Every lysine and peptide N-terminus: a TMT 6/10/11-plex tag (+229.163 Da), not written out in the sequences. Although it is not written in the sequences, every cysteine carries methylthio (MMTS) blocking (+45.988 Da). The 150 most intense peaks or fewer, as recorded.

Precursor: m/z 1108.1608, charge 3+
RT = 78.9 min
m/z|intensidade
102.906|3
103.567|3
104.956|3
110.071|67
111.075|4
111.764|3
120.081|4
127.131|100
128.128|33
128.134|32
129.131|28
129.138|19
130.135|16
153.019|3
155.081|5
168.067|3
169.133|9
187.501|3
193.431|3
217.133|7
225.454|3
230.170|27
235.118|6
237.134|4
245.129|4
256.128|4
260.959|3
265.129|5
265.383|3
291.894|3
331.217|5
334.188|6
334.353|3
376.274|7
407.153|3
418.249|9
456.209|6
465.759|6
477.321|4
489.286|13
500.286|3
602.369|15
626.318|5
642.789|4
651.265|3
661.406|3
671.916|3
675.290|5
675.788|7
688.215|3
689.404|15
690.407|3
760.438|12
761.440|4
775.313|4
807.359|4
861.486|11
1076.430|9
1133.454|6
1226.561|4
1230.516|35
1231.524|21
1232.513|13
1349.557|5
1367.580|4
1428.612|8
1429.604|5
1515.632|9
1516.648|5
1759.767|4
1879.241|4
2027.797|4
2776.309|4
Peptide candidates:
  TSALSATSCESDSPFPVHPGTAECCTK	very strong
Modified residues: only the fixed ones; Explained intensity: 82%; Bonds covered: 17 of 26; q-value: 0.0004; Species: Oryctolagus cuniculus; Order not shown by the fragments: S8-E10, S11-D12, S13-F15, P16-V17, G20-E23
Peaks accounted for:
  110.071 immonium H
  111.075 immonium H M+1
  120.081 immonium F
  127.131 tag reporter
  128.128 tag reporter
  128.134 tag reporter
  129.131 tag reporter
  129.138 tag reporter
  130.135 tag reporter
  155.081 internal PG
  217.133 internal PF-CO
  230.170 whole tag
  235.118 internal HP
  237.134 internal VH
  245.129 internal PF
  256.128 internal PGT
  331.217 b1
  334.188 internal PVH
  376.274 y1
  418.249 b2
  456.209 internal PGTAE
  477.321 y2
  489.286 b3
  602.369 b4
  626.318 y3
  661.406 a5
  675.290 y10-H2O++
  675.788 y10-H2O++ M+1
  689.404 b5
  690.407 b5 M+1
  760.438 b6
  761.440 b6 M+1
  775.313 y4
  861.486 b7
  1133.454 y8
  1226.561 b10
  1230.516 y9
  1231.524 y9 M+1
  1349.557 y10-H2O
  1367.580 y10
  1428.612 b12
  1429.604 b12 M+1
  1759.767 b15

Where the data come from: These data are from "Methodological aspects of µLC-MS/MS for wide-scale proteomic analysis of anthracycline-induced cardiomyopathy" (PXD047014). This one is from Oryctolagus cuniculus. Conditions of this sample: strain: New Zealand White; material: left ventricular myocardium; tmt channels: daunorubicin-treated and saline control, 3 animals each. The digest was prepared with trypsin. MS2 spectra: HCD, acquired on Q Exactive.